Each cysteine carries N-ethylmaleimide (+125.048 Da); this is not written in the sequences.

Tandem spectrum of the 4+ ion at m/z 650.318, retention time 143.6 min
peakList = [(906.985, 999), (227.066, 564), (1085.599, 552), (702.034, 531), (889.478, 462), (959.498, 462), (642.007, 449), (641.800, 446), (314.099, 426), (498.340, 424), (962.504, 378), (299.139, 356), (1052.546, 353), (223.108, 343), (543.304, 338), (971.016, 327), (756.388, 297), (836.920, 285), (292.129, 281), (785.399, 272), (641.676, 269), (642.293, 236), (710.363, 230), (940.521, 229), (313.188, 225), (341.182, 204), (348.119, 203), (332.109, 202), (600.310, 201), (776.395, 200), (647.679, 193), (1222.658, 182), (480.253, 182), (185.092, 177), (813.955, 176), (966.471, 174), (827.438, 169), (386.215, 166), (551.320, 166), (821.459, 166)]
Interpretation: [Acetyl]-SDSYYQGEYIKHPVLYELSHK, secure
Formula: C120H172N28O37
Theoretical neutral mass: 2597.2438 Da
Explained intensity: 54%
Taxon: Drosophila melanogaster
Neutral mass: 2597.243 Da
Order not shown by the fragments: S1-D2, G7-E8, Y9-K11, P13-V14, Y16-K21
Marked peaks: b2-H2O (227.066) | int YQ (292.129) | b3-H2O (314.099) | b3 (332.109) | y9 2+ (543.304) | y16 3+ (647.679) | y17 3+ (702.034) | y18 3+ (756.388) | y6 (776.395) | y19 3+ (785.399) | y13 2+ (813.955) | y7 (889.478) | y15 2+ (906.985) | y16-NH3 2+ (962.504) | y16 2+ (971.016) | y17 2+ (1052.546) | y9 (1085.599) | y10 (1222.658)

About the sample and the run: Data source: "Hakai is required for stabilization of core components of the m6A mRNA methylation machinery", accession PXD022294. Species of origin: Drosophila melanogaster. Sample details: strain: S2R+; material: cells; genotype: control knockdown (lacZ dsRNA). Proteins were digested with trypsin. The instrument in this experiment was Q Exactive Plus; ions were fragmented by HCD.